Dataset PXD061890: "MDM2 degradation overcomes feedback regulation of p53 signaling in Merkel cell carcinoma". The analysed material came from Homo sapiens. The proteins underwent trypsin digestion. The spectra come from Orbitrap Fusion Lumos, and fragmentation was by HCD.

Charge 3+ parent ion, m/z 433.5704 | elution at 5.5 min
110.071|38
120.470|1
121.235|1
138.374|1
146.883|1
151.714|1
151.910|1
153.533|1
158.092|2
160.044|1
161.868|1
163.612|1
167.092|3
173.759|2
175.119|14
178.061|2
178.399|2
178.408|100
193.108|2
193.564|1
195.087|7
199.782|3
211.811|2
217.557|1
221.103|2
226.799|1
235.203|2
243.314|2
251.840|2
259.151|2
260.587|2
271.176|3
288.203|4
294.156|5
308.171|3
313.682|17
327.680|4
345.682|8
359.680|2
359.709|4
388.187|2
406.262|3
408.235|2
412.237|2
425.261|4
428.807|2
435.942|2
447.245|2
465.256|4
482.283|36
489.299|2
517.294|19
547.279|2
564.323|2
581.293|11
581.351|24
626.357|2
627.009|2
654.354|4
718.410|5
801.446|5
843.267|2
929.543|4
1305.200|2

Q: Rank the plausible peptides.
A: [TMTpro]-EM[Oxidation]HVGHLR (firm)

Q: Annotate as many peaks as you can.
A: 110.071 -> imm. H; 482.283 -> y4+; 581.351 -> y5+; 517.294 -> b2-CH4SO+; 175.119 -> y1+; 581.293 -> b2+; 718.410 -> y6+; 294.156 -> HVG internal; 801.446 -> y7-CH4SO+; 359.709 -> y6++; 425.261 -> y3+; 288.203 -> y2+; 465.256 -> y4-NH3+; 654.354 -> b3-CH4SO+; 308.171 -> GHL internal; 271.176 -> y2-NH3+; 406.262 -> a1+; 359.680 -> b3++; 412.237 -> p-CH4SO+++; 564.323 -> y5-NH3+; 408.235 -> y3-NH3+; 158.092 -> y1-NH3+

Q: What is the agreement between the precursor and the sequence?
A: m/z calculated: 433.5701. Resulting error: +0.6 ppm.